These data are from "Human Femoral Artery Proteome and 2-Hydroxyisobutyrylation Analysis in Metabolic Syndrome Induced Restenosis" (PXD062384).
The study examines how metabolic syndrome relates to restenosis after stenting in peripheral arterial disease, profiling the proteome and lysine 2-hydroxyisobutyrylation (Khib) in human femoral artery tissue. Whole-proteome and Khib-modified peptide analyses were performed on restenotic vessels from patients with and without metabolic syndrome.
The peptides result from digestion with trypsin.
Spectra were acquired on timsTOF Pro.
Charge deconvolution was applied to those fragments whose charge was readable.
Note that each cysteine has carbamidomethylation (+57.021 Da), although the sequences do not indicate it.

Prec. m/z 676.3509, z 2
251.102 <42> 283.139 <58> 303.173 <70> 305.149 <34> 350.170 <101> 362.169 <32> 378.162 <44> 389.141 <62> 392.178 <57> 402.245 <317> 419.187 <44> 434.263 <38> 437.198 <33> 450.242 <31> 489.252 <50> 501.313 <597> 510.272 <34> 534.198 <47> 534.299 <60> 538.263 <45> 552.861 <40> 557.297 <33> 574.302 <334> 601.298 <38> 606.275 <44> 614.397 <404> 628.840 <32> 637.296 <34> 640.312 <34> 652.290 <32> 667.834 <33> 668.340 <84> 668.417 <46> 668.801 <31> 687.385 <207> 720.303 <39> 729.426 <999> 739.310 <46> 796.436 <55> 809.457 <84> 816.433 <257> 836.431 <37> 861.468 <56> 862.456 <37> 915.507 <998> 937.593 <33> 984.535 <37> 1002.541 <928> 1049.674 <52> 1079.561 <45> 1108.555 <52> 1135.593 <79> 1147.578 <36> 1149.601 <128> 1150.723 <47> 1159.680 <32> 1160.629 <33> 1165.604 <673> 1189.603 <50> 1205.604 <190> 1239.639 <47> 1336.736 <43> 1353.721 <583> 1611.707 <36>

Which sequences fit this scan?
SVYSWDIVVQR
Estimated probability: 0.99

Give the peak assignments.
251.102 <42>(YS internal) 283.139 <58>(?) 303.173 <70>(y2) 305.149 <34>(?) 350.170 <101>(b3) 362.169 <32>(?) 378.162 <44>(?) 389.141 <62>(?) 392.178 <57>(?) 402.245 <317>(y3) 419.187 <44>(b4-18) 434.263 <38>(?) 437.198 <33>(b4) 450.242 <31>(?) 489.252 <50>(?) 501.313 <597>(y4) 510.272 <34>(?) 534.198 <47>(?) 534.299 <60>(?) 538.263 <45>(?) 552.861 <40>(?) 557.297 <33>(?) 574.302 <334>(y9-18^2) 601.298 <38>(?) 606.275 <44>(?) 614.397 <404>(y5) 628.840 <32>(?) 637.296 <34>(?) 640.312 <34>(?) 652.290 <32>(?) 667.834 <33>(p-17^2) 668.340 <84>(?) 668.417 <46>(?) 668.801 <31>(?) 687.385 <207>(?) 720.303 <39>(b6-18) 729.426 <999>(y6) 739.310 <46>(?) 796.436 <55>(?) 809.457 <84>(?) 816.433 <257>(?) 836.431 <37>(?) 861.468 <56>(?) 862.456 <37>(?) 915.507 <998>(y7) 937.593 <33>(?) 984.535 <37>(y8-18) 1002.541 <928>(y8) 1049.674 <52>(?) 1079.561 <45>(?) 1108.555 <52>(?) 1135.593 <79>(?) 1147.578 <36>(y9-18) 1149.601 <128>(?) 1150.723 <47>(?) 1159.680 <32>(?) 1160.629 <33>(?) 1165.604 <673>(y9) 1189.603 <50>(?) 1205.604 <190>(?) 1239.639 <47>(?) 1336.736 <43>(?) 1353.721 <583>(?) 1611.707 <36>(?)